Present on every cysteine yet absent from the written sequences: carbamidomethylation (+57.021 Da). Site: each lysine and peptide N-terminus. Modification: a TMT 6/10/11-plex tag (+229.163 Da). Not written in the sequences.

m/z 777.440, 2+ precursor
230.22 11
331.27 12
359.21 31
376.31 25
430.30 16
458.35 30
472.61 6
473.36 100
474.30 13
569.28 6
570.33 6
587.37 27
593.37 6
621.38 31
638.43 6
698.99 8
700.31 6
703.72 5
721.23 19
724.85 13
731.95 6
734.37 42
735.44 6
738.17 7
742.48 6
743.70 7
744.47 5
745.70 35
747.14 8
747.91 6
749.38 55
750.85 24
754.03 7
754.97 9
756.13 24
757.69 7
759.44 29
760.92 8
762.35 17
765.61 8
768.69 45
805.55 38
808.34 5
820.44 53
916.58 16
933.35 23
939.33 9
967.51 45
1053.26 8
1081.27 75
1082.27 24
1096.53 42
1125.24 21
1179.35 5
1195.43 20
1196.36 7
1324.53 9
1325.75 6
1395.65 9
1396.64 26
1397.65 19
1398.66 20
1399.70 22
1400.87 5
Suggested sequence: EVYQAFNPK
Confidence: 99%
Formula: C67[13C]8H114N14[15N]2O19 | Monoisotopic mass: 1552.8655 Da | Matched intensity: 51% | Protein: Histone deacetylase 8 (HDAC8, Q9BY41) | Precursor neutral mass: 1552.865 Da
Ions assigned: 331.27 is a1, 359.21 is b1, 376.31 is y1, 430.30 is a2, 458.35 is b2, 473.36 is y2, 474.30 is y2+i, 569.28 is y3-H2O, 587.37 is y3, 593.37 is a3, 621.38 is b3, 734.37 is y4, 735.44 is y4+i, 749.38 is b4, 768.69 is prec-H2O²⁺, 805.55 is y5, 820.44 is b5, 916.58 is y6-NH3, 967.51 is b6, 1096.53 is y7

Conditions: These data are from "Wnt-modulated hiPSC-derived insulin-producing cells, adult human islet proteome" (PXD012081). Sample: Homo sapiens. The sample: run type: fraction series; material: hiPSC-derived pancreatic endocrine cells and adult pancreatic islets (mixed in TMT pool); extract: basic pH reversed-phase peptide fraction. Proteins were subjected to digestion with trypsin. Recorded with CID fragmentation (instrument: Orbitrap Fusion). Fragments were measured at unit resolution, so match them within 0.5 m/z.